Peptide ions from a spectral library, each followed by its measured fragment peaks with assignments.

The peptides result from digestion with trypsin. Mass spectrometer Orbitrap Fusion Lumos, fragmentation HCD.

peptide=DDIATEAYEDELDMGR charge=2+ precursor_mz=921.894
120.081 63 / 126.055 51 / 129.103 40 /
136.076 89 "imm(Y)" / 138.055 78 / 147.113 22 /
155.082 25 "internal-AT-H2O" / 168.066 25 / 173.092 25 "internal-AT" /
173.129 26 / 175.119 63 "y1" / 178.174 38 /
186.076 21 / 199.181 20 / 201.087 22 "internal-EA" /
201.124 37 / 204.087 55 / 213.087 22 "internal-TE-H2O" /
215.139 20 "internal-EL-CO" / 231.062 32 "b2" / 231.098 29 "internal-TE" /
243.134 20 "internal-EL" / 245.077 20 "internal-ED" / 251.103 19 /
284.125 20 / 344.145 57 "b3" / 363.182 94 "y3" /
415.183 22 "b4" / 478.210 19 "y4" / 591.293 19 "y5" /
602.317 42 / 720.336 60 "y6" / 787.414 24 /
835.364 40 "y7" / 964.404 56 "y8" / 1127.469 94 "y9" /
1198.507 100 "y10" / 1327.546 53 "y11" / 1428.596 69 "y12" /
1499.633 32 "y13"
P(correct): 99%